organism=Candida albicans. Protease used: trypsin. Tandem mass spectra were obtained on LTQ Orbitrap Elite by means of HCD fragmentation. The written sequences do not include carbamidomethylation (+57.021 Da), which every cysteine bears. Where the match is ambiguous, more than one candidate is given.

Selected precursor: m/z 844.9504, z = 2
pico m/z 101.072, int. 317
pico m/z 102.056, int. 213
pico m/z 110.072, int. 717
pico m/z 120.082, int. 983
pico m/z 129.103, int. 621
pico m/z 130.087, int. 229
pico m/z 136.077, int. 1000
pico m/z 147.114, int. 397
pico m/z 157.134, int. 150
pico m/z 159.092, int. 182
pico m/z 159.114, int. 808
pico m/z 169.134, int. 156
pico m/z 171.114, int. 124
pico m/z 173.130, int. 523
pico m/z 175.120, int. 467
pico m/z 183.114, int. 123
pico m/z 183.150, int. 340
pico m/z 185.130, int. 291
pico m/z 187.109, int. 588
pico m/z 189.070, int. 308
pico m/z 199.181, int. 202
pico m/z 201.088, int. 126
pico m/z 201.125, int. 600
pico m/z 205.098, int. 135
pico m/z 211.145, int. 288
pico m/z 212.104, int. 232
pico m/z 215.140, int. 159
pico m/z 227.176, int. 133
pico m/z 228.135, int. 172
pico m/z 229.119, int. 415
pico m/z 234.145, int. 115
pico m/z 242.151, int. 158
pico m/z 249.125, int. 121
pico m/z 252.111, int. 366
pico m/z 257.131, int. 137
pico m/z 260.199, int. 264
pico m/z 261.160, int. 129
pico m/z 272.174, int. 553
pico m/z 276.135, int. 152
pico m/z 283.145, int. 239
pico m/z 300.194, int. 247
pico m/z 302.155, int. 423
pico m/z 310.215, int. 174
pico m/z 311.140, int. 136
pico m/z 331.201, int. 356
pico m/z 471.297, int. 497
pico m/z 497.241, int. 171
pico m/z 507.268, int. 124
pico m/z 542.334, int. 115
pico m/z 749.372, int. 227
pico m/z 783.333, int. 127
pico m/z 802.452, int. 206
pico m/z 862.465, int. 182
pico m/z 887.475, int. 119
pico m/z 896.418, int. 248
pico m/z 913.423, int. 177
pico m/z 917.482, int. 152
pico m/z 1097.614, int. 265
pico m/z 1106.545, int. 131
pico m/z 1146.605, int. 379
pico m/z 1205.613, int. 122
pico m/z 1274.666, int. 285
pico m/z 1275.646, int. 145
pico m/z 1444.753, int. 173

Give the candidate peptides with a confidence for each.
GMLLQGNLLNQAFNR
Confidence in the match: high, 99%

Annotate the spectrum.
imm Q: 101.072
imm F: 120.082
y1: 175.120
b2: 189.070
b3: 302.155
y4: 507.268
y6: 749.372
y7: 862.465
y10: 1146.605
y11: 1274.666
Likely co-fragmented peptide: SVLAEFEEMNVEHVNPYAPNLK, charge 3, m/z 844.09; its peaks: y1 147.114, b2 187.109, y2 260.199, b3 300.194, y4 471.297, y5 542.334, y7 802.452